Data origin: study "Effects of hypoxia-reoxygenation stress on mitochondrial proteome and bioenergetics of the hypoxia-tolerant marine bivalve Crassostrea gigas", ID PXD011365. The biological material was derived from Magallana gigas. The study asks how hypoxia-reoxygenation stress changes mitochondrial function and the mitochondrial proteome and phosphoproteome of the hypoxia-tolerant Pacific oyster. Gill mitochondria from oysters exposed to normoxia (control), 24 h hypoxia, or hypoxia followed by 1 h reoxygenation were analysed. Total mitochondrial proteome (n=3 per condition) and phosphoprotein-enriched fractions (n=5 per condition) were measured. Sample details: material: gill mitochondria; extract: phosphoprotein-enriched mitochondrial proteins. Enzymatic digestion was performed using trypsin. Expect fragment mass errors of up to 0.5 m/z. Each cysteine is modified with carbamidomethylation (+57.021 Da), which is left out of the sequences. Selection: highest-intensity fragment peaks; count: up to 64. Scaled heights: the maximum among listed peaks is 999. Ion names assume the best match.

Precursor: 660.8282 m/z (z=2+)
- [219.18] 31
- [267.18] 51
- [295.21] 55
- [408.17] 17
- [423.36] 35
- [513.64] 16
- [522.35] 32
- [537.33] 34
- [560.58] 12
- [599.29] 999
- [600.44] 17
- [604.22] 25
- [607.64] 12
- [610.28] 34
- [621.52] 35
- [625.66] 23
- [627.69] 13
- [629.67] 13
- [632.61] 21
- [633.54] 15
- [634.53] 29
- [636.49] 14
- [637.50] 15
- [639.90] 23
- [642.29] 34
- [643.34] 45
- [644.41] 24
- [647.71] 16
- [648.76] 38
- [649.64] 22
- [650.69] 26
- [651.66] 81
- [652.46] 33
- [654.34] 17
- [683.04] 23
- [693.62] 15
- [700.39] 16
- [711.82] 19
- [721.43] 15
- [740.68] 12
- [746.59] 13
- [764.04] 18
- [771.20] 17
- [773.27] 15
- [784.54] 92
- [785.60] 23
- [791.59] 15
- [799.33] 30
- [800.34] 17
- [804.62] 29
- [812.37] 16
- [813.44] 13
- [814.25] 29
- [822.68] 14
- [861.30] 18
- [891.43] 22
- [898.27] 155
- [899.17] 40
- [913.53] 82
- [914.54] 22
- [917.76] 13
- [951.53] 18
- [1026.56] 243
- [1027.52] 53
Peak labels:
423.36	y3 +FEK
522.35	y4 +V
621.52	y5 +V
784.54	y6 +Y
913.53	y7 +E
1026.56	y8 +L
295.21	b2 +YM
537.33	b4 +LE
799.33	b6 +YV
898.27	b7 +V
267.18	a2
651.66	parent-H2O²⁺
785.60	y6 13C
800.34	b6 13C
899.17	b7 13C
914.54	y7 13C
Top candidate: YMLEYVVFEK
Match confidence: 99%
Modifications: none
Elemental formula: C64H93N11O17S
Monoisotopic mass: 1319.6472 Da
Bonds covered: 6 of 9
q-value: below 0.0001
Order not fixed by the main ion series: Y1-M2, F8-K10